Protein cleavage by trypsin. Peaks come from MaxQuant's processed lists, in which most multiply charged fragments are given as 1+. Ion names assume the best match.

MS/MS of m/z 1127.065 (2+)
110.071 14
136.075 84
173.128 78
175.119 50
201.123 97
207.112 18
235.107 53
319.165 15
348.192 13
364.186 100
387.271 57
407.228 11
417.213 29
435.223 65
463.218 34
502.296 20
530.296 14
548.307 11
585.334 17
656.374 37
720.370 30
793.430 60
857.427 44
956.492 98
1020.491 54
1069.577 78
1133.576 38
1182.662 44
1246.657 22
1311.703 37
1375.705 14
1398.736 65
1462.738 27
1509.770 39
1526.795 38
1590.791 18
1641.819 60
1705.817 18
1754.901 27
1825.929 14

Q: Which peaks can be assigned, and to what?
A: y1 +R (175.119), y3 +IV (387.271), y4 +D (502.296), y6 +AM[+15.9949] (720.370), y7 +H (857.427), y8 +Y (1020.491), y9 +I (1133.576), y10 +I (1246.657), y11 +E (1375.705), y12 +S (1462.738), y13 +Q (1590.791), y14 +D (1705.817), b2 +TV (201.123), b3 +Y (364.186), b4 +A (435.223), b5 +L (548.307), y5-CH4SO (585.334), y6-CH4SO (656.374), y7-CH4SO (793.430), y8-CH4SO (956.492), y9-CH4SO (1069.577), y10-CH4SO (1182.662), y11-CH4SO (1311.703), y12-CH4SO (1398.736), y13-CH4SO (1526.795), y14-CH4SO (1641.819), y15-CH4SO (1754.901), y16-CH4SO (1825.929), b4-H2O (417.213), b5-H2O (530.296), a2 (173.128), a4 (407.228), int. YA-CO (207.112), int. YA (235.107), int. YAL (348.192), int. YALD (463.218), H immonium (110.071), Y immonium (136.075)

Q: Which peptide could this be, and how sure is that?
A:
1. TVYALDQSEIIYHAM[+15.9949]DIVR | high, 99%

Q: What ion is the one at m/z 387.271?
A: The peak at m/z 387.271 belongs to y3, i.e. the last 3 residues (IVR), charge 1+.